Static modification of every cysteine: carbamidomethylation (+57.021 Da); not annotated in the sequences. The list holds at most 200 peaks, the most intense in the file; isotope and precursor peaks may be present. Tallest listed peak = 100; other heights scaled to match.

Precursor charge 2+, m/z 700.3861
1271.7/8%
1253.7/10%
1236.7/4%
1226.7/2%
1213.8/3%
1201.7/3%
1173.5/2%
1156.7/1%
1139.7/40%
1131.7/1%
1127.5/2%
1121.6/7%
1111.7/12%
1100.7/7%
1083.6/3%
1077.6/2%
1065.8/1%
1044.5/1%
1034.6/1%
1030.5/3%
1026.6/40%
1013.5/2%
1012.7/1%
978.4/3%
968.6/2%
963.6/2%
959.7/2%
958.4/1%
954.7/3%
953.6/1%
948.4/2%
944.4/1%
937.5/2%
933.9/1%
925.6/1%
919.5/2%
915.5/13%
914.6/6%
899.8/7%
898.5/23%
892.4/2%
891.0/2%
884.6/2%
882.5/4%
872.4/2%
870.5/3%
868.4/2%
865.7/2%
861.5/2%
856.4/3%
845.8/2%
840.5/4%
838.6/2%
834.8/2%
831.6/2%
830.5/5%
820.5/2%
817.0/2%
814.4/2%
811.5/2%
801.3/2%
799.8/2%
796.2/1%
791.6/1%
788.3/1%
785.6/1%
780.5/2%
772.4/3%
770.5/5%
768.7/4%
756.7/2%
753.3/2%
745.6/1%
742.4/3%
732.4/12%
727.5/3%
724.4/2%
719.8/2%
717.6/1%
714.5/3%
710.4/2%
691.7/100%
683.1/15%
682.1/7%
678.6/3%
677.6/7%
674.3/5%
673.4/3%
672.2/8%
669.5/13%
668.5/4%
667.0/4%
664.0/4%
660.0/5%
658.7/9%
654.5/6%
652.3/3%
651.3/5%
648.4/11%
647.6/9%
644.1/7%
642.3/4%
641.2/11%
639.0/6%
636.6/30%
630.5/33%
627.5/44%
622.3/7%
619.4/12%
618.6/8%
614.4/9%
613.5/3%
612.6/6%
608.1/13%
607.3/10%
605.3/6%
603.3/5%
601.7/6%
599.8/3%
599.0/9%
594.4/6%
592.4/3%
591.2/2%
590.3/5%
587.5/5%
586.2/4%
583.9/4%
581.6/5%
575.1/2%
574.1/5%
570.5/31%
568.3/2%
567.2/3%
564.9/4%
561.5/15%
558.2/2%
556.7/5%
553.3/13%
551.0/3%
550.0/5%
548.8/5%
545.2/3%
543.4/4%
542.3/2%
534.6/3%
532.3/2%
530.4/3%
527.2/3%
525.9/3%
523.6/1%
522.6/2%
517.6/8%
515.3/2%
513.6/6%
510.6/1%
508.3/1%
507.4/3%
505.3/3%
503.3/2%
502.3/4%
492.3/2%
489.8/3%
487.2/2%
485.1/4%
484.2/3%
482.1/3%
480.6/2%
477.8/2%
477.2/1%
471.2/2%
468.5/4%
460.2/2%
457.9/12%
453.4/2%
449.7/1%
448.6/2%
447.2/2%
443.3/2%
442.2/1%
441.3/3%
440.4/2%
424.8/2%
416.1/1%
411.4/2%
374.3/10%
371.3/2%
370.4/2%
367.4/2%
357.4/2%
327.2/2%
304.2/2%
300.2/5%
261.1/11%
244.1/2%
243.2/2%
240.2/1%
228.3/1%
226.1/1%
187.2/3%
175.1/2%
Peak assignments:
261.1	y2
374.3	y3
502.3	y4
630.5	y5
914.6	y7
457.9	y7^2+
1100.7	y9
1213.8	y10
607.3	y10^2+
672.2	y11^2+
187.2	b2
300.2	b3
770.5	b7
898.5	b8
1026.6	b9
1139.7	b10
570.5	b10^2+
1253.7	b11
627.5	b11^2+
243.2	y2-H2O
1121.6	b10-H2O
1236.7	b11-NH3
1111.7	a10
691.7	precursor-H2O^2+
Interpretation: GELADRQQKLNK
Confidence: confident, 99%
Modifications: none
Chemical formula: C58H102N20O20
Monoisotopic mass: 1398.7579 Da
Precursor error: -0.2 ppm
Explained intensity: 40%
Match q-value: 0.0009
Neutral mass: 1398.758 Da
Residues the ladder does not order: A4-D5, R6-Q7

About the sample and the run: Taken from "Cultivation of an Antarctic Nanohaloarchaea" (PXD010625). Recorded for this sample: run type: fraction series; organism: Candidatus Nanohaloarchaeum antarcticus with Halorubrum lacusprofundi (enrichment co-culture); material: cells (whole cell protein extract); extract: SDS-PAGE gel slice, in-gel trypsin digest; fraction: gel slice below 52 kDa. Digestion enzyme: trypsin. Acquired on Orbitrap Fusion Lumos. Fragment m/z values are accurate only to about 0.5.